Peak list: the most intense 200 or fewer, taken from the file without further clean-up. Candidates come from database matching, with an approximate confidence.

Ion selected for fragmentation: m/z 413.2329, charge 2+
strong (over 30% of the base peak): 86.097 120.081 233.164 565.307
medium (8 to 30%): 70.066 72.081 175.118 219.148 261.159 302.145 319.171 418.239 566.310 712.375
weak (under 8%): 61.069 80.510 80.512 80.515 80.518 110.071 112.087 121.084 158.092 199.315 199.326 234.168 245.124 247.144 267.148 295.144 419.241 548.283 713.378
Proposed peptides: {"LFFVGSR": "secure, 99%"}
Formula: C40H60N10O9
Theoretical neutral mass: 824.4545 Da
Error: -3.9 ppm
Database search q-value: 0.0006
Precursor neutral mass: 824.451 Da
Identified fragments: {"72.081": "immonium V", "86.097": "immonium L/I", "112.087": "immonium R-NH3", "120.081": "immonium F", "121.084": "immonium F 13C", "158.092": "y1-NH3+", "175.118": "y1+", "219.148": "int FV-CO", "233.164": "a2+", "234.168": "a2+ 13C", "245.124": "y2-NH3+", "247.144": "int FV", "261.159": "b2+", "267.148": "int FF-CO", "295.144": "int FF", "302.145": "y3-NH3+", "319.171": "y3+", "418.239": "y4+", "419.241": "y4+ 13C", "548.283": "y5-NH3+", "565.307": "y5+", "566.310": "y5+ 13C", "712.375": "y6+", "713.378": "y6+ 13C"}

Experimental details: The sample is from Bos taurus. Sample conditions: strain: TBL20 (BL20 infected with Theileria annulata Hissar); material: extracellular vesicles from culture supernatant; treatment: Theileria annulata infection; time: 12 hours conditioning; medium: RPMI with 20% EV-depleted fetal calf serum; extract: ultracentrifugation EV pellet, tryptic digest. Digested with trypsin. The mass spectrometer was Q Exactive.